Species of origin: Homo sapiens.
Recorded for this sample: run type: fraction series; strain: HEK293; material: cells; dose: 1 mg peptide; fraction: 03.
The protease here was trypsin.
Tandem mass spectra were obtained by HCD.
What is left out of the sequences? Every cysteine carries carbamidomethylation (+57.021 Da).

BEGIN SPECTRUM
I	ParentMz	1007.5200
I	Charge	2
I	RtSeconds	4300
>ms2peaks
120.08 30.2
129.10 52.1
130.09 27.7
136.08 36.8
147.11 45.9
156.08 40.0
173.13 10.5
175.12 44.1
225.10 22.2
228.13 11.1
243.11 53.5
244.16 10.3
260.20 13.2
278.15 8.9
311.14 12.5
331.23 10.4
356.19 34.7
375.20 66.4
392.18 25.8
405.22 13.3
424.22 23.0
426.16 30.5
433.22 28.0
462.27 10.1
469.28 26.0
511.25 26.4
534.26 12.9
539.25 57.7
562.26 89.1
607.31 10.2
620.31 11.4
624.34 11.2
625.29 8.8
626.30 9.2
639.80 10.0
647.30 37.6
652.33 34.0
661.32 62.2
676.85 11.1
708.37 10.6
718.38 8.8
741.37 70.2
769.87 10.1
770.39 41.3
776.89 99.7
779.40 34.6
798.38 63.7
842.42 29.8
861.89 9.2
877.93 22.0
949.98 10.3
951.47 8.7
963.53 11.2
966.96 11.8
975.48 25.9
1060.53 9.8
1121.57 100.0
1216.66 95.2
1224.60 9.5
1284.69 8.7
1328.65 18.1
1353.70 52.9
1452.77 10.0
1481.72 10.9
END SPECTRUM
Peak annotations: y1 at 147.11; y2 at 260.20; y3 at 331.23; y4 at 462.27; y12 at 1216.66; y13 at 1353.70; y14 at 1452.77; b4 at 433.22; b5 at 562.26; b6 at 661.32; b7 at 798.38; b12++ at 620.31; b13++ at 676.85; b14 at 1481.72; b14++ at 741.37; b15++ at 776.89; b16++ at 842.42; b17++ at 877.93; y1-H2O at 129.10; y1-NH3 at 130.09; y14-NH3++ at 718.38; b3-H2O at 278.15; a4 at 405.22; a5 at 534.26; a7 at 770.39
Candidate peptides: {"[-17.0265]-QALHEVHPISSGLEAMALK": "confident"}
Molecular formula: C89H144N24O27S
Calculated monoisotopic mass: 2013.0353 Da
Mass error: -4.9 ppm
Source protein: E3 ubiquitin-protein ligase CBL (CBL, P22681)
Precursor neutral mass: 2013.025 Da
Residues the ladder does not order: Q1-H4, P8-G12